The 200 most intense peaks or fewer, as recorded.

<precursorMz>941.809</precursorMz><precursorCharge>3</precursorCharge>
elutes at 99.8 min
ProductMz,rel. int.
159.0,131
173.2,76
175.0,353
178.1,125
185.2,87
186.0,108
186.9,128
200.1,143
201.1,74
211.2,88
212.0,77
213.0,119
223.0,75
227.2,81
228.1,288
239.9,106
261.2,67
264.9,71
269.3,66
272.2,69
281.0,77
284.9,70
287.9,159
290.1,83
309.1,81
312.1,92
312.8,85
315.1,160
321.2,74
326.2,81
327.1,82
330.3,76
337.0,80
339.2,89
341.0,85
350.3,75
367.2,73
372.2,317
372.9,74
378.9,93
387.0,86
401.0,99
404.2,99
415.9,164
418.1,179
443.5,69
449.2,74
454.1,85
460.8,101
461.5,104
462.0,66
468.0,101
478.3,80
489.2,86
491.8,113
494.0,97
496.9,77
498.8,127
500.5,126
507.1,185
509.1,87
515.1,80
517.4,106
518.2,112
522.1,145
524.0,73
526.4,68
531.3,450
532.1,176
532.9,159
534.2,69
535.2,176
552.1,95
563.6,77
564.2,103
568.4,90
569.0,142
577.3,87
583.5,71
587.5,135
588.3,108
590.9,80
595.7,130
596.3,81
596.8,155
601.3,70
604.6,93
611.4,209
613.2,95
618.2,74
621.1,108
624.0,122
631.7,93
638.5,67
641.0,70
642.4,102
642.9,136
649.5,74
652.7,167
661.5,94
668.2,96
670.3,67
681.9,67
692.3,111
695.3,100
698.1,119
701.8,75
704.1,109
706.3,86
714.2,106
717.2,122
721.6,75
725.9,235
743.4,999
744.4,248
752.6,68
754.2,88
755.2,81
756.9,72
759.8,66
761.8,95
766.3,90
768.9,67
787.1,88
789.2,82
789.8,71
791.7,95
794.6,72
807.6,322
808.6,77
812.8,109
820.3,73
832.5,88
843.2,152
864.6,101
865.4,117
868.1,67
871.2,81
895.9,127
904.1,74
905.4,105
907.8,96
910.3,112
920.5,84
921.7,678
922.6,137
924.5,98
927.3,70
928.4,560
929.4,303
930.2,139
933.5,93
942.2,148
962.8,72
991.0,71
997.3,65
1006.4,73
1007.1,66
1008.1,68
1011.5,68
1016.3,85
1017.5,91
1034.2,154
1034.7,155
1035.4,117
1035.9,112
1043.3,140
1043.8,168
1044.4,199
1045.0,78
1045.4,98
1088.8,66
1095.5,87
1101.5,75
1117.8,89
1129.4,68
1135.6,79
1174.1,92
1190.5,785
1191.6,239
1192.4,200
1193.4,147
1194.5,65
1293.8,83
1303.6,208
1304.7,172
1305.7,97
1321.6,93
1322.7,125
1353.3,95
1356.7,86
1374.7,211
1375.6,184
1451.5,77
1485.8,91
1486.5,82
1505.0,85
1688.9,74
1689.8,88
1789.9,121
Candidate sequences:
1. LNIGHSNANITGEQALFDGQPDLKDR, 99%
Calculated monoisotopic mass: 2822.3947 Da
Explained intensity: 36%
Stretches of unproven order: L1-N2, I3-H5, P21-D22
Marked peaks: 743.4 -> y6, 1190.5 -> y10, 921.7 -> b9, 928.4 -> y8, 531.3 -> y4, 175.0 -> y1, 807.6 -> b8 or y14-H2O^2, 372.2 -> y6^2, 929.4 -> y8 M+1, 228.1 -> b2, 744.4 -> y6 M+1, 1191.6 -> y10 M+1, 1374.7 -> y12, 1303.6 -> y11, 1044.4 -> y19^2, 1375.6 -> y12 M+1, 418.1 -> y3, 535.2 -> b5, 1304.7 -> y11 M+1, 596.8 -> b12^2, 200.1 -> a2, 1043.3 -> y9, 922.6 -> b9 M+1, 1789.9 -> y16, 518.2 -> b5-NH3 or b10^2, 461.5 -> b9^2, 404.2 -> b8^2, 661.5 -> b13^2, 1321.6 -> b13, 1017.5 -> b10-NH3, 568.4 -> b11^2, 1689.8 -> y15 M+1, 290.1 -> y2, 871.2 -> y7, 1135.6 -> b11, 1101.5 -> y20^2, 1688.9 -> y15

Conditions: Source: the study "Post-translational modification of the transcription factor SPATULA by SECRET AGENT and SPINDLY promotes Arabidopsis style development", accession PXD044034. The origin of the sample is Arabidopsis thaliana. Sample details: material: inflorescence. The sample was digested using trypsin. The fragmentation method was HCD, and the measurements were made on Orbitrap Fusion. Fragment masses are of low resolution, good to about 0.5 m/z.